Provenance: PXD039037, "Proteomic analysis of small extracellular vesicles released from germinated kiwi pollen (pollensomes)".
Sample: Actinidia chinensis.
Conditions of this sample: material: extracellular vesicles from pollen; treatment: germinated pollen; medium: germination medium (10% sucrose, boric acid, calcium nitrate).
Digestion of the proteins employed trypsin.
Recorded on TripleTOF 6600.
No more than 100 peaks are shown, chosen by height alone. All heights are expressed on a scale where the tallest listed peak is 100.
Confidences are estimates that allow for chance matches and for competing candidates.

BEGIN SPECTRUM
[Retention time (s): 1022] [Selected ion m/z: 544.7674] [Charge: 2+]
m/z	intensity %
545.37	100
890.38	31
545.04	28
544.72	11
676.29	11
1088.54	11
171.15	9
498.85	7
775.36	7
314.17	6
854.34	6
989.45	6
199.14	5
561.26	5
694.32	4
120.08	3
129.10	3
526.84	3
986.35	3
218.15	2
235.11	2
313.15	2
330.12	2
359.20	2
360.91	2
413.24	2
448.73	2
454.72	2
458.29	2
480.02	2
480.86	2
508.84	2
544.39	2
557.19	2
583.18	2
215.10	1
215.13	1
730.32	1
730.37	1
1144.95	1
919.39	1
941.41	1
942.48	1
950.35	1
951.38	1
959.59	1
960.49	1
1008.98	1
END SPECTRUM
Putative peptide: VVDVDSDPSR 0.99
Theoretical neutral mass: 1087.5146 Da
Error: +5.2 ppm
Matched intensity: 28%
Bond coverage: 6 of 9
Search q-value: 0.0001
From protein: Flowering locus Ky domain like (CEY00_Acc25600, A0A2R6PP82)
Protein positions: 117-126
Measured neutral mass: 1087.520 Da
Peak identities: 890.38 [y8], 676.29 [y6], 171.15 [a2], 775.36 [y7], 314.17 [b3], 989.45 [y9], 199.14 [b2], 561.26 [y5], 359.20 [y3], 413.24 [b4], 215.10 [int VD], 730.32 [b7]